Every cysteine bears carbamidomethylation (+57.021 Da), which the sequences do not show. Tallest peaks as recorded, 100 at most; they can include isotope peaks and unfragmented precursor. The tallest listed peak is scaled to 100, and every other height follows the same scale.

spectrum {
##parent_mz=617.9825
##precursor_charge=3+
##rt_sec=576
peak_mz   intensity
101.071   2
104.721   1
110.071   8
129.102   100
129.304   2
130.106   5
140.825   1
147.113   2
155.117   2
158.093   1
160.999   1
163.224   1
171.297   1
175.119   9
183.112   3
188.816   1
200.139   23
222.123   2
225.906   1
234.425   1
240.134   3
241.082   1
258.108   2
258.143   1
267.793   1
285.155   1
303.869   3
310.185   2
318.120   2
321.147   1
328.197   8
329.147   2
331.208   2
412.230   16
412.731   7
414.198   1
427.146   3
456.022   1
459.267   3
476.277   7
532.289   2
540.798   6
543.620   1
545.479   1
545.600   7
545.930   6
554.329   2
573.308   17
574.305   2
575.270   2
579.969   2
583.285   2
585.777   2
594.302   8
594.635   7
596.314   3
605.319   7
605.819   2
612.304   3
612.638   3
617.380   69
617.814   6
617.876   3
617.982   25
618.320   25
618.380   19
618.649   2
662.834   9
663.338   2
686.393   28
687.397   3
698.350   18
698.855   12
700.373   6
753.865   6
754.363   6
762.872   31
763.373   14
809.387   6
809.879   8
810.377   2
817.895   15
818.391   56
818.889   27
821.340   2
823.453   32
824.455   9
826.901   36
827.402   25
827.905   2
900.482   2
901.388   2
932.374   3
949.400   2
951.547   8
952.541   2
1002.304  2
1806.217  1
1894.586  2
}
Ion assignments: 175.119 [y1 +R] | 331.208 [y3 +GV] | 459.267 [y4 +Q] | 573.308 [y5 +N] | 686.393 [y6 +L] | 823.453 [y7 +H] | 412.230 [y7++] | 951.547 [y8 +K] | 476.277 [y8++] | 540.798 [y9++ +E] | 605.319 [y10++ +E] | 662.834 [y11++ +D] | 698.350 [y12++ +A] | 762.872 [y13++ +E] | 826.901 [y14++ +Q] | 594.302 [y15+++ +K] | 200.139 [b2 +AK] | 328.197 [b3 +Q] | 901.388 [b8] | 158.093 [y1-NH3] | 532.289 [y9-NH3++] | 596.314 [y10-H2O++] | 753.865 [y13-H2O++] | 754.363 [y13-NH3++] | 817.895 [y14-H2O++] | 818.391 [y14-NH3++] | 183.112 [b2-NH3] | 310.185 [b3-H2O] | 612.304 [p-NH3+++] | 617.982 [p+++] | 240.134 [int. EK-H2O] | 258.108 [int. QE] | 258.143 [int. EK] | 285.155 [int. QGV] | 329.147 [int. QEA] | 101.071 [immonium Q] | 110.071 [immonium H] | 412.731 [y7++ isotope] | 594.635 [y15+++ isotope] | 605.819 [y10++ isotope] | 612.638 [p-NH3+++ isotope] | 618.320 [p+++ isotope] | 663.338 [y11++ isotope] | 687.397 [y6 isotope] | 698.855 [y12++ isotope] | 763.373 [y13++ isotope] | 818.889 [y14-NH3++ isotope] | 824.455 [y7 isotope] | 827.402 [y14++ isotope] | 827.905 [y14++ 2nd isotope] | 952.541 [y8 isotope]
Assignment: AKQEADEEKHLNQGVR
P(correct): 99%
Other candidates: none close
Mods: none
Molecular formula: C76H126N26O28
Precursor error: +1.2 ppm
Intensity explained: 65%
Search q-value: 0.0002
Taxon: Homo sapiens
Residues the ladder does not order: G14-V15

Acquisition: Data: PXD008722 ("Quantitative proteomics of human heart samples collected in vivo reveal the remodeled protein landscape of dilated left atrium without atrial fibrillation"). This sample is of Homo sapiens origin. Experimental condition: material: right atrium biopsy; clinical group: mitral valve regurgitation; fraction: 6. The proteins were cleaved with trypsin. Instrument: Q Exactive, HCD.